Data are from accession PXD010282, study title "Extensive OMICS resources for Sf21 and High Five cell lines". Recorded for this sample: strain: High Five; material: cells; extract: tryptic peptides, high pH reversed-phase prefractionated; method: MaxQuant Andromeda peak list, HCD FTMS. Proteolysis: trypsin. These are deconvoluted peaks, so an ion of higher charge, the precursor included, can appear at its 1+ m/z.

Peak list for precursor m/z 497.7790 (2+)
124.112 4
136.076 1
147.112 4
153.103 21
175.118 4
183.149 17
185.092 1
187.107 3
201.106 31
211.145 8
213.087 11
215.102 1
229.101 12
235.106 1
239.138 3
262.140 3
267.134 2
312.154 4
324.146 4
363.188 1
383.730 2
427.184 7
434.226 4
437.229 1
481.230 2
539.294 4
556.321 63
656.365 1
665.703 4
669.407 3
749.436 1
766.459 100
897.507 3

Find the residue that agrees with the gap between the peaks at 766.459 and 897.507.
The step is 131.048; methionine (M) has residue mass 131.040 and matches it.

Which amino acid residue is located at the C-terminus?
Arginine, R.

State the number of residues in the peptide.
9 residues long.

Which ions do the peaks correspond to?
175.118 y1; 556.321 y5; 669.407 y6; 766.459 y7; 383.730 y7 2+; 897.507 y8; 229.101 b2; 539.294 y5-NH3; 749.436 y7-NH3; 201.106 a2; 183.149 internal PL-CO; 211.145 internal PL

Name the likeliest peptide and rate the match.
1) PMPLPVNAR (confidence 99%)